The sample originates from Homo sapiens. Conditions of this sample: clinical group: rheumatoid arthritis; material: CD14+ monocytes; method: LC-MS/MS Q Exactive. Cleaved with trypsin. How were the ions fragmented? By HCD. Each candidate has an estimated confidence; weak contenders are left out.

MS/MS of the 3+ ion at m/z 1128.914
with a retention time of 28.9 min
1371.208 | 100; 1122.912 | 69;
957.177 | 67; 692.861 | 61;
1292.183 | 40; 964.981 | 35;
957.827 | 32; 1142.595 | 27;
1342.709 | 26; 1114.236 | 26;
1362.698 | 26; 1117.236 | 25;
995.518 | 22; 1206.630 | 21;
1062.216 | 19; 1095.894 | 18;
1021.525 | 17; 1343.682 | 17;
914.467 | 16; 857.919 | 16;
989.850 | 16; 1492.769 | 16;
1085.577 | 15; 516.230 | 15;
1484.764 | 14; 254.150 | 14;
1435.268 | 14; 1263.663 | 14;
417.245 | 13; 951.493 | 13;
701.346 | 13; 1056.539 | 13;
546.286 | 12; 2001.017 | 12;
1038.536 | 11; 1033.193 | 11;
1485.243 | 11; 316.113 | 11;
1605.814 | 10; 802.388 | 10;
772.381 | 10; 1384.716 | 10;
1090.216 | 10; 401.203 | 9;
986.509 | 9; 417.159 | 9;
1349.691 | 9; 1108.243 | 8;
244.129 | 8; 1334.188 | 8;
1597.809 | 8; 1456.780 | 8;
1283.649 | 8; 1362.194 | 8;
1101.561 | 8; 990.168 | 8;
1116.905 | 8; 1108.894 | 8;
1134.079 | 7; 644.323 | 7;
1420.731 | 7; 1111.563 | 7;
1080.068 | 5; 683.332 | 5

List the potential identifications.
  VTAEDKGTGNKNKITITNDQNRLTPEEIER (confidence 99%)

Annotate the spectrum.
y3 417.245
y4 546.286
y6 772.381
y8 986.509
y9 1142.595
y11 1384.716
y11^2 692.861
y14^2 857.919
y15^2 914.467
y16^2 964.981
y17^2 1021.525
y18^2 1085.577
y20^2 1206.630
y21^2 1263.663
y22^2 1292.183
y23^2 1342.709
y24^2 1371.208
y25^2 1435.268
y26^2 1492.769
y27^3 1038.536
y28^3 1062.216
y29^3 1095.894
b4 401.203
b5 516.230
b6 644.323
b7 701.346
b8 802.388
b11 1101.561
b13 1343.682
b14 1456.780
b19 2001.017
b27^2 1484.764
b29^2 1605.814
y19-NH3^2 1134.079
y22-NH3^2 1283.649
y23-NH3^2 1334.188
y24-H2O^2 1362.194
y24-NH3^2 1362.698
b3-H2O 254.150
b7-H2O 683.332
b20-NH3^2 1056.539
prec-H2O^3 1122.912
internal-DK 244.129
internal-AED 316.113
internal-TAED 417.159